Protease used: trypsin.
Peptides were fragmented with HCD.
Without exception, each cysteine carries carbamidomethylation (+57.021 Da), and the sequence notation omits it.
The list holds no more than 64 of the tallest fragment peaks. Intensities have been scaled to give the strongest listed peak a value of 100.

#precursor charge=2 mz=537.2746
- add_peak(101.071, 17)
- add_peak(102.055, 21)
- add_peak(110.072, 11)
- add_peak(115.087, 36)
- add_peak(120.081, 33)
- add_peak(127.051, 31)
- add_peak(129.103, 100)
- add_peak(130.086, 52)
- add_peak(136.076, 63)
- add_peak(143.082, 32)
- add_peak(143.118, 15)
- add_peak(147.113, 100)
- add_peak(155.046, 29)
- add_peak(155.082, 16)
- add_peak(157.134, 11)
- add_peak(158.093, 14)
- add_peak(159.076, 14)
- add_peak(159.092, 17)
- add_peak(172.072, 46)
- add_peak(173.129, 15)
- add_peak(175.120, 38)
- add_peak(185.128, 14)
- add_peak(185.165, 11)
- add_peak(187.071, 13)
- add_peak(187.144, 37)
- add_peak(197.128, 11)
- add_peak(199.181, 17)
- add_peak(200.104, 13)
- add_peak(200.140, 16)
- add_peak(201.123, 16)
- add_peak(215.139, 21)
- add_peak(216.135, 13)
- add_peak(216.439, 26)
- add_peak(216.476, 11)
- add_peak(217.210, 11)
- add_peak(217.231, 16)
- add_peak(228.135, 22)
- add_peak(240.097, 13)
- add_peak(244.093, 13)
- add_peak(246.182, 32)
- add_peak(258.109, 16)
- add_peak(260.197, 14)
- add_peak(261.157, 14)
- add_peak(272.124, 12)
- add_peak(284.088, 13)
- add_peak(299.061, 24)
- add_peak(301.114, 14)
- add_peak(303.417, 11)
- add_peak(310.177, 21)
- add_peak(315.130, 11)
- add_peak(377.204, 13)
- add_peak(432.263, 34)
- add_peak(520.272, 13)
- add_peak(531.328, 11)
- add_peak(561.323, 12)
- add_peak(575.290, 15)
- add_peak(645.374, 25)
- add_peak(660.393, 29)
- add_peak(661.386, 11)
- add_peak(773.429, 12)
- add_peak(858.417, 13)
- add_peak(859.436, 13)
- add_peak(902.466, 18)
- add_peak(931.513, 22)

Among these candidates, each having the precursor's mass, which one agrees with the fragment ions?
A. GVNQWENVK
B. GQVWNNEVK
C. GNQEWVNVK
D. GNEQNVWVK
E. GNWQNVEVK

D, GNEQNVWVK.

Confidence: confident
Peak labels: 101.07 [Imm-Q] | 102.06 [Imm-E] | 129.10 [y1-H2O] | 130.09 [y1-NH3] | 147.11 [y1] | 155.05 [b2-NH3] | 159.09 [Imm-W] | 172.07 [b2] | 246.18 [y2] | 284.09 [b3-NH3] | 301.11 [b3] | 432.26 [y3] | 531.33 [y4] | 645.37 [y5] | 773.43 [y6] | 902.47 [y7]